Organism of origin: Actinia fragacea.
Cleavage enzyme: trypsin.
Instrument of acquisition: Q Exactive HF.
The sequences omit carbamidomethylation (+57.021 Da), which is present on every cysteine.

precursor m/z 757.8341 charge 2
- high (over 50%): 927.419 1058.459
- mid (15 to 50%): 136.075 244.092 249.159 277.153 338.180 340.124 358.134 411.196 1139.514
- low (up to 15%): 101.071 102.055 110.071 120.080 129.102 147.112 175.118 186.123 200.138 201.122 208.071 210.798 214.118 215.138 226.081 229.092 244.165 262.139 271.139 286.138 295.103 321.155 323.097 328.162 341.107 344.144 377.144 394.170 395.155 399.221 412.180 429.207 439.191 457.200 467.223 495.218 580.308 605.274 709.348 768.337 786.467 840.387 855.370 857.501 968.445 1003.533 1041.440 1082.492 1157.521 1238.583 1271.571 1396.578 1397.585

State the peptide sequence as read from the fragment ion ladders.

Converting the precursor at m/z 757.8341 (2+) to neutral mass gives 1513.654 Da.

y ladder, read from the C-terminal end, beginning with water plus a proton (19.018):
y1 175.118: +156.100 = R
y2 338.180: +163.062 = Y
y3 467.223: +129.043 = E
y4 580.308: +113.085 = L/I
y5 709.348: +129.040 = E
y6 840.387: +131.039 = M
y7 927.419: +87.032 = S
y8 1058.459: +131.040 = M
y9 1157.521: +99.062 = V
y10 1271.571: +114.050 = N
Last y -> MH+ (whole peptide): 243.09 = a gap (could be D + Q, or E + N, or G + W, in either order)

The b ions, taken from the N-terminus, build up from a proton (1.007):
b2 244.092: +243.085 = a gap (could be D + Q, or E + N, or G + W, in either order)
b3 358.134: +114.042 = N
b4 457.200: +99.066 = V

Reading, N- to C-terminus: [243.085 Da]NVMSMELEYR (unresolved stretches are given as masses). L stands for leucine or isoleucine, which have the same mass.

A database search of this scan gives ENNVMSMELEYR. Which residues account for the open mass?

243.085: EN, 243.086 by calculation
Peptide mass: 1513.654 Da (calculated).

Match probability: 0.99
Fragment ions:
102.055,a(1)
136.075,Y immonium
175.118,y(1)
186.123,int(NV-CO)
214.118,int(NV)
226.081,b(2)-H2O
229.092,int(NN)
244.092,b(2)
321.155,y(2)-NH3
328.162,int(NNV)
338.180,y(2)
340.124,b(3)-H2O
341.107,b(3)-NH3
358.134,b(3)
412.180,y(6)-NH3++
429.207,a(4)
439.191,b(4)-H2O
457.200,b(4)
467.223,y(3)
580.308,y(4)
709.348,y(5)
840.387,y(6)
927.419,y(7)
1041.440,y(8)-NH3
1058.459,y(8)
1139.514,y(9)-H2O
1157.521,y(9)
1271.571,y(10)